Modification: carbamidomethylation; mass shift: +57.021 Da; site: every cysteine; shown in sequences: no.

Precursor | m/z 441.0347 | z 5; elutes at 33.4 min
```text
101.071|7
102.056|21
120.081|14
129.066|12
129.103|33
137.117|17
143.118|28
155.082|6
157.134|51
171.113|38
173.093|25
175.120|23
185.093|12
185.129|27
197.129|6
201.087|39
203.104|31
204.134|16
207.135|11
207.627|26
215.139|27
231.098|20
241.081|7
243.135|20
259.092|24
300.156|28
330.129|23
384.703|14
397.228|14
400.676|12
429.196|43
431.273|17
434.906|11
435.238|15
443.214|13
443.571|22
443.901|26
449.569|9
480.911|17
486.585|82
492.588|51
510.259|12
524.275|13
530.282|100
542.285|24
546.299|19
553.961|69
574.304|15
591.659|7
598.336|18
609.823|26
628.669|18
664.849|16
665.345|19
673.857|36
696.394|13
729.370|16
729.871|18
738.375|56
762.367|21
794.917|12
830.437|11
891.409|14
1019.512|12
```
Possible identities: {"VAEELALEQAKKESEDQKR": "high, 99%"}
Elemental formula: C92H157N27O35 | Calculated monoisotopic mass: 2200.1335 Da | Explained intensity: 72% | Source protein: MICOS complex subunit MIC19 (CHCHD3, Q9NX63) | Residues: 66-84 | Organism: Homo sapiens | Neutral mass: 2200.137 Da | Residues the ladder does not order: V1-A2, S14-E15, Q17-K18
Fragment matches:
101.071  immonium Q
102.056  immonium E
143.118  a2
157.134  LA-28 internal
171.113  b2
173.093  AE-28 internal
175.120  y1
185.129  LA internal
201.087  AE internal
207.627  y3-17^2
215.139  EL-28 internal
231.098  EE-28 internal
241.081  EE-18 internal
243.135  EL internal
259.092  EE internal
300.156  b3
330.129  AEE internal
429.196  b4
431.273  y3
443.214  AEEL internal
449.569  y11^3
492.588  y12^3
510.259  y8^2
524.275  b5-18
530.282  y13^3
542.285  b5
546.299  y4
553.961  y14^3
574.304  y9^2
591.659  y15^3
609.823  y10^2
664.849  y11-18^2
665.345  y11-17^2
673.857  y11^2
729.370  y12-18^2
729.871  y12-17^2
738.375  y12^2
762.367  y6
794.917  y13^2
830.437  y14^2
891.409  y7
1019.512  y8

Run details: Biological source: Homo sapiens. Experimental condition: extract: whole proteome; method: triplex SILAC (light/medium/heavy), basic reversed-phase fractionation, Q Exactive; silac mix: light DMSO, medium lenalidomide 1 uM, heavy lenalidomide 10 uM; fraction: 12. Enzymatic digestion was performed using trypsin. Precursors were fragmented using HCD.